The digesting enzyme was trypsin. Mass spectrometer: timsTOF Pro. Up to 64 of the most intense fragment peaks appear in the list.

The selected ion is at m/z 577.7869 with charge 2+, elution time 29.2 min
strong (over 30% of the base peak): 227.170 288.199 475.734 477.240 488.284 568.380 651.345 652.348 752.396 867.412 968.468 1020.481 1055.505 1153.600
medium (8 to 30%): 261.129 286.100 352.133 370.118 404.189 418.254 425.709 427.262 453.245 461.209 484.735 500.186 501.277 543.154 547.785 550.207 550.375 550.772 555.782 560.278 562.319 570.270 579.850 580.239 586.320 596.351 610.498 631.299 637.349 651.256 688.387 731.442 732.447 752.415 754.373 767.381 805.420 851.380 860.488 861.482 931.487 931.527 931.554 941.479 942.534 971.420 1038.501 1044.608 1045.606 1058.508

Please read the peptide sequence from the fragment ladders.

At charge 2+, a precursor m/z of 577.7869 gives a neutral mass of 1153.559 Da.

y series read C-terminus first; origin at water plus a proton (19.018):
y2 288.199: +269.181 = possibly L/I + R
y4 488.284: +200.085 = possibly A + E
y5 651.345: +163.061 = Y
y6 752.396: +101.051 = T
y7 867.412: +115.016 = D
y8 968.468: +101.056 = T
y9 1055.505: +87.037 = S
From the final y ion to the full peptide (MH+): 99.06 = V

The steps fix VSTDTY[200.085 Da][269.181 Da], where a mass stands for residues that they leave open.

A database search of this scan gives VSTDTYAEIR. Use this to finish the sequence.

200.085 = AE (calculated 200.080)
269.181 = IR (calculated 269.185)
Its calculated mass is 1153.562 Da, and the precursor gives 1153.559.

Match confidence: 0.99
Interpreted peaks: y2+ = 288.199, y4+ = 488.284, y5+ = 651.345, y6+ = 752.396, y7+ = 867.412, y8+ = 968.468, y8++ = 484.735, y9+ = 1055.505, y7-NH3++ = 425.709, y8-H2O++ = 475.734